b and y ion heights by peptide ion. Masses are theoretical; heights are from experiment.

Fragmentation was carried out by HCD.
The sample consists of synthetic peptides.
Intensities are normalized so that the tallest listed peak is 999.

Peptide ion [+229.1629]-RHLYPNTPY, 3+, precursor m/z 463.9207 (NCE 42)
182.081  50 y1;
193.639  20 b1++;
262.169  250 b2++;
279.134  789 y2;
318.711  450 b3++;
400.242  999 b4++;
448.769  320 b5++;
505.790  879 b6++;
523.330  150 b2;
636.414  220 b3;
799.478  380 b4;
1010.573  120 b6

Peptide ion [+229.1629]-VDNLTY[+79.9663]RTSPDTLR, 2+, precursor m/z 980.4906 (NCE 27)
175.119  260 y1;
288.203  80 y2;
329.239  100 b1;
389.251  919 y3;
444.266  999 b2;
558.308  60 b3;
601.330  200 y5;
671.393  70 b4;
688.362  80 y6;
758.861  430 y12++;
789.410  40 y7;
816.375  140 y13++;
893.435  60 b13++;
1289.589  60 y10;
1359.651  40 b9;
1516.716  390 y12;
1571.730  340 b11;
1785.862  50 b13

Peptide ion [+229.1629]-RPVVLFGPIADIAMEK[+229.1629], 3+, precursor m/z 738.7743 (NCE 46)
291.700  90 b3++;
341.234  300 b4++;
376.276  999 y1;
386.271  310 b1;
397.776  430 b5++;
471.310  280 b6++;
499.821  689 b7++;
505.318  480 y2;
548.347  420 b8++;
582.393  90 b3;
604.889  120 b9++;
636.359  450 y3;
637.355  60 y10++;
681.461  240 b4;
697.922  290 b11++;
707.396  549 y4;
794.545  320 b5;
820.480  130 y5;
935.507  70 y6;
941.613  120 b6;
998.635  619 b7;
1394.836  150 b11

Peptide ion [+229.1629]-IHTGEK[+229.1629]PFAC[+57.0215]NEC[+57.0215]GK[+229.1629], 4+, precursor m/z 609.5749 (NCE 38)
217.152  10 y2++;
240.660  80 b2++;
291.184  60 b3++;
297.168  70 y3++;
319.695  50 b4++;
343.254  210 b1;
375.566  390 b6+++;
376.276  200 y1;
384.216  120 b5++;
407.917  140 b7+++;
433.297  999 y2;
456.940  180 b8+++;
480.313  180 b2;
480.619  130 b9+++;
533.962  20 b10+++;
562.845  679 b6++;
571.976  20 b11+++;
581.361  30 b3;
593.328  440 y3;
611.371  20 b7++;
614.991  20 b12+++;
638.382  20 b4;
684.906  140 b8++;
720.424  150 b9++;
722.370  80 y4;
767.425  40 b5;
800.440  40 b10++;
836.413  40 y5;
857.461  50 b11++;
921.982  20 b12++

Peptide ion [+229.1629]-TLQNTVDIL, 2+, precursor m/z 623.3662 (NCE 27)
132.102  40 y1;
245.186  150 y2;
572.361  170 b3;
686.403  170 b4;
787.451  250 b5;
886.520  260 b6;
1001.547  999 b7;
1114.631  40 b8

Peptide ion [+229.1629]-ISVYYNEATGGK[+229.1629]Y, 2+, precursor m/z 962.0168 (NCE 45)
343.254  629 b1;
430.286  999 b2;
529.355  340 b3;
539.339  50 y2;
596.361  50 y3;
653.382  100 y4;
692.418  170 b4;
754.430  60 y5;
825.467  30 y6;
855.481  40 b5;
954.509  10 y7;
969.524  40 b6;
1068.552  10 y8;
1098.567  20 b7

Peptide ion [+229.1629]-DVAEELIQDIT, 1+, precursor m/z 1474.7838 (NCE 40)
345.197  999 b1;
444.266  519 b2;
515.303  509 b3;
644.345  759 b4;
773.388  899 b5;
886.472  190 b6;
999.556  20 b7;
1242.641  10 b9

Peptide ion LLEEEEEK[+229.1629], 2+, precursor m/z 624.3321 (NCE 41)
227.175  509 b2;
356.218  110 b3;
376.276  999 y1;
505.318  669 y2;
634.361  569 y3;
763.404  490 y4;
892.446  410 y5;
1021.489  260 y6